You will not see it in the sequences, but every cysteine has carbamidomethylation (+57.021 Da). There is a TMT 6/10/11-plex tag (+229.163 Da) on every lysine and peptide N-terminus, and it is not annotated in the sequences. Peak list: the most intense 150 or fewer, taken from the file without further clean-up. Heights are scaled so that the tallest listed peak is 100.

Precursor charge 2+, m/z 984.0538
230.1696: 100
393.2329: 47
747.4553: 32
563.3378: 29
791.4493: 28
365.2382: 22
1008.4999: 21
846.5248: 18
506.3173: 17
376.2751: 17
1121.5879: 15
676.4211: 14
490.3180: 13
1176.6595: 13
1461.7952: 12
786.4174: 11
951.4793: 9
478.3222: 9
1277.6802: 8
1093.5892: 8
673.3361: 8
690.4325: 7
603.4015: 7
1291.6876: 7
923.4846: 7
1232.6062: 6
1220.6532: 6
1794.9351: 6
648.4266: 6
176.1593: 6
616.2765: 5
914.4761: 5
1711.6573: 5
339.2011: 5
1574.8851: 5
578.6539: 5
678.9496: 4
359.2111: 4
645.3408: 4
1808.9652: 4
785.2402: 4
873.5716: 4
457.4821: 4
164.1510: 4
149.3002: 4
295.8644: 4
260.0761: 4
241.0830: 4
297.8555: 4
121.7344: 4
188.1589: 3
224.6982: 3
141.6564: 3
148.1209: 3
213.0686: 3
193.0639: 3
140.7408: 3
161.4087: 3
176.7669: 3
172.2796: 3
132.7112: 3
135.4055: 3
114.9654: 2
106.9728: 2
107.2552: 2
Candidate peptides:
#1 YIGIDCGIVGSLNK, 0.99
Chemical formula: C82[13C]8H149N19[15N]2O25S
Calculated mass: 1966.0963 Da
Matched intensity: 75%
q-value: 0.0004
Fragment assignments:
ion	m/z
whole tag	230.17
a1	365.24
y1	376.28
b1	393.23
a2	478.32
y2	490.32
b2	506.32
b3	563.34
y3	603.40
a4	648.43
b4	676.42
y4	690.43
y5	747.46
b5	791.45
y6	846.52
a6	923.48
b6	951.48
b7	1008.50
a8	1093.59
b8	1121.59
y9	1176.66
b9	1220.65
b10	1277.68
y10	1291.69
y12	1461.80
y13	1574.89

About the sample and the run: Protein digestion was performed with trypsin. Spectra were acquired on Orbitrap Fusion Lumos.